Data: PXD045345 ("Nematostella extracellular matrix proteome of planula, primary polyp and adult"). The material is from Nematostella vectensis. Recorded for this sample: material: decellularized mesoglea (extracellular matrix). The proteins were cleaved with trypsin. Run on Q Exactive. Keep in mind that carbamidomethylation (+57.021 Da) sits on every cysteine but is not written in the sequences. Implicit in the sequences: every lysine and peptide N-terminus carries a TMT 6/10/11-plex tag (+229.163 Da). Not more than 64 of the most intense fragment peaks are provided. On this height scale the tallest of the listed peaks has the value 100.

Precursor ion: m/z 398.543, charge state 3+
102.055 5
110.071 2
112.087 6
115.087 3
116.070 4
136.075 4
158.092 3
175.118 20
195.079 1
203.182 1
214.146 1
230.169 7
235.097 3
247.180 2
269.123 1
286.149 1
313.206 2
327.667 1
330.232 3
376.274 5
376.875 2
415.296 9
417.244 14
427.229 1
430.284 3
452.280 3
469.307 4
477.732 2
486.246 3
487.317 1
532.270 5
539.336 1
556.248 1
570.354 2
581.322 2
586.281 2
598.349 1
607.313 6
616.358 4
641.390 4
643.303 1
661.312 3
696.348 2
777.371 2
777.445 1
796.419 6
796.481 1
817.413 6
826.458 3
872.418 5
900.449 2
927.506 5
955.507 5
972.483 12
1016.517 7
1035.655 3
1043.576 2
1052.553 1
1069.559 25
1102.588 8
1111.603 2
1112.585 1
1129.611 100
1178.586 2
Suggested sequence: M(+15.99)REDLER - 0.99
Modified residues: oxidation on M1
Backbone bonds with an ion: 5 of 6
Protein: Small ribosomal subunit protein uS13 (NEMVEDRAFT_v1g245261, A7SH82)
Observed mass: 1192.607 Da
What each peak is: Imm-E = 102.055, Imm-R-NH3 = 112.087, y1-NH3 = 158.092, y1 = 175.118, whole tag = 230.169, y2-H2O = 286.149, y3 = 417.244, b2-CH4SO = 469.307, y4 = 532.270, b3-CH4SO = 598.349, y5-H2O = 643.303, y5 = 661.312, b4 = 777.371, y6 = 817.413, b5-CH4SO = 826.458